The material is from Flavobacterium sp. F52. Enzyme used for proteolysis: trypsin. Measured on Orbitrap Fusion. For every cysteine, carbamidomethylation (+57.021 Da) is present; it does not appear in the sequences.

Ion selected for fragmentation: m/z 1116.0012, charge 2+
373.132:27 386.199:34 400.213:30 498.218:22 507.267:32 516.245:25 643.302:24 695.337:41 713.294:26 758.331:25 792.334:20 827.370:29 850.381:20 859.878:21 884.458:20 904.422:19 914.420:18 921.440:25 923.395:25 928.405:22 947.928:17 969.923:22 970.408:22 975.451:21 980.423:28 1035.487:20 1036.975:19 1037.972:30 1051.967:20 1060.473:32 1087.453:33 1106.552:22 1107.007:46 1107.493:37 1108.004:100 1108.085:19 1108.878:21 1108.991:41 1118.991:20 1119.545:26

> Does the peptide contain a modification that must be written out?
No, none to report.

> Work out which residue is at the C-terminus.
Lysine [K].

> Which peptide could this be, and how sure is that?
1) ASLNEQDYLHSFMSTMTQK | high

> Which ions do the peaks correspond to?
507.267 is y4, 695.337 is y6, 1060.473 is y9, 923.395 is y15^2, 980.423 is y16^2, 1036.975 is y17^2, 386.199 is b4, 643.302 is b6, 758.331 is b7, 928.405 is b16^2, 850.381 is y14-NH3^2, 914.420 is y15-H2O^2, 498.218 is b5-NH3, 969.923 is b17-H2O^2, 970.408 is b17-NH3^2, 1107.007 is parent-H2O^2, 1107.493 is parent-NH3^2, 373.132 is internal EQD

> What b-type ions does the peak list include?
b4, b6, b7 and b16.